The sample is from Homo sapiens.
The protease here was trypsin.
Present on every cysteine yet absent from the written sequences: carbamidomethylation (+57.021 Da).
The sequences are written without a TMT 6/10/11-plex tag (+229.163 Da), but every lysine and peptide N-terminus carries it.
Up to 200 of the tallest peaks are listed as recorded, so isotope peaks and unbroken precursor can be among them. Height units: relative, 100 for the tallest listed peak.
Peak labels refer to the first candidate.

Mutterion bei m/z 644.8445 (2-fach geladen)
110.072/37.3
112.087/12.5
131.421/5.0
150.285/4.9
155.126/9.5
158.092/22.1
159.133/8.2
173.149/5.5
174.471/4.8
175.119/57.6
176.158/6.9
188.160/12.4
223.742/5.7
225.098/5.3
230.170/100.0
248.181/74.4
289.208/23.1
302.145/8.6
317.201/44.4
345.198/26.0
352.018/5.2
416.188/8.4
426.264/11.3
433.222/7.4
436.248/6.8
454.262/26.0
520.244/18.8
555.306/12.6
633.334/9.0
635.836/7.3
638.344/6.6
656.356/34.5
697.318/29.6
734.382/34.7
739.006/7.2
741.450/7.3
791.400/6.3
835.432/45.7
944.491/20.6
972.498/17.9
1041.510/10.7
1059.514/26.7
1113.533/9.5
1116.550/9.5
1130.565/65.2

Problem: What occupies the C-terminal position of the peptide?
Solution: R, that is, arginine.

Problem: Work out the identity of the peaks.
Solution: y1 +R (175.119), y5 (433.222), y6 +S (520.244), y7 +I (633.334), y8 +T (734.382), y9 +T (835.432), y10 +H (972.498), b1 +S (317.201), b2 +H (454.262), b3 +T (555.306), b4 +T (656.356), y1-NH3 (158.092), y3-NH3 (302.145), y5-NH3 (416.188), b2-H2O (436.248), b4-H2O (638.344), a1 (289.208), a2 (426.264), p-H2O++ (635.836), immonium H (110.072), immonium R-NH3 (112.087), whole tag (230.170)

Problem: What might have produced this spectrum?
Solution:
#1 SHTTISGGGSR (0.99)

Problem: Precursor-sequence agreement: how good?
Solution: From the calculated m/z, 644.8440, an error of +0.8 ppm follows.